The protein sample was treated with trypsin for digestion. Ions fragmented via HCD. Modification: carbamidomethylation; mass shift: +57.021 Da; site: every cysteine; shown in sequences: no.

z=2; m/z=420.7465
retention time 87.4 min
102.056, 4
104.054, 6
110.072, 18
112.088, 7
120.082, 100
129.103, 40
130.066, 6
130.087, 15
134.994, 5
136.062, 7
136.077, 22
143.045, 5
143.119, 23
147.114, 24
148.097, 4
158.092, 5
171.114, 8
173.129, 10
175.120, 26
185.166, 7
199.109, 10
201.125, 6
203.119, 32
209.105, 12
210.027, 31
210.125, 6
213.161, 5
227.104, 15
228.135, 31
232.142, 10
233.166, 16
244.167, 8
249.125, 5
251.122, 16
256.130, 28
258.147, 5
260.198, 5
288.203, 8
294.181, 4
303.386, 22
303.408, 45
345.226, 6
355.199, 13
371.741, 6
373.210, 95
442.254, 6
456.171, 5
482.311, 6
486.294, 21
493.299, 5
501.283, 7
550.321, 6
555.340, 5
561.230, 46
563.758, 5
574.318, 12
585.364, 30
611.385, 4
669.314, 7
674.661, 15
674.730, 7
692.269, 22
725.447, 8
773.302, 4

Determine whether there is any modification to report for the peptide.
No modification to report.

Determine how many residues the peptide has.
8 amino acid residues.

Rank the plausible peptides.
GIPSIEPK - 0.85

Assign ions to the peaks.
mz,ion
147.114,y1
244.167,y2
373.210,y3
486.294,y4
171.114,b2
355.199,b4
129.103,y1-H2O
130.087,y1-NH3
143.119,a2
102.056,immonium E

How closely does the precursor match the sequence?
Referenced to the computed m/z of 420.7449, the error is +3.8 ppm.

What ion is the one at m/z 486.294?
That peak, m/z 486.294, is y4: the last 4 residues (IEPK), charge 1+.

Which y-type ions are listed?
y1, y2, y3 and y4.

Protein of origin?
Uncharacterized protein (Dmel\CG31327, Q8ING1), residues 752 to 759 (other genes whose proteins hold it: 1).